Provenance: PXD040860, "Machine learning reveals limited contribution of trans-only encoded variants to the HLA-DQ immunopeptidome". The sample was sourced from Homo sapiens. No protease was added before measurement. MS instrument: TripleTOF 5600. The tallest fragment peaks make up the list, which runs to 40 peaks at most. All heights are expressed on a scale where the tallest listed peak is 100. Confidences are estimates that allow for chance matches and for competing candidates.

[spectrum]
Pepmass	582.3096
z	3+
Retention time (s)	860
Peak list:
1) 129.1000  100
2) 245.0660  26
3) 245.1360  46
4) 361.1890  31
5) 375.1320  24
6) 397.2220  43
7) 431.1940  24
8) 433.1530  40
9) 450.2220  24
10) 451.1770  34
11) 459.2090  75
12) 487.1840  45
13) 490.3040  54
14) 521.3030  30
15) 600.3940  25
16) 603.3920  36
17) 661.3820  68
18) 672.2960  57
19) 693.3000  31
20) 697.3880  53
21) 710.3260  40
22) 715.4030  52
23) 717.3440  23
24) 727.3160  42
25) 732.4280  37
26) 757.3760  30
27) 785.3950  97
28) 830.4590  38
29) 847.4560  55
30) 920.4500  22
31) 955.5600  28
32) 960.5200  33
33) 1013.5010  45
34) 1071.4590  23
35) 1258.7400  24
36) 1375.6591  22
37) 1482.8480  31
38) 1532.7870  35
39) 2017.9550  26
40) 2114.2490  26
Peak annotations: 490.3040 (y4), 603.3920 (y5), 732.4280 (y6), 847.4560 (y7), 960.5200 (y8), 1258.7400 (y11), 487.1840 (b4), 672.2960 (b6), 785.3950 (b7), 1013.5010 (b9), 715.4030 (y6-NH3), 1482.8480 (y13-H2O), 459.2090 (int(DEIT))
First choice: DEQNKGLIDEITKKN - high
Mods: none; Source protein: N-myc-interactor (NMI, Q13287); Location: 23-37; Order not fixed by the main ion series: D1-N4, K5-G6, T12-N15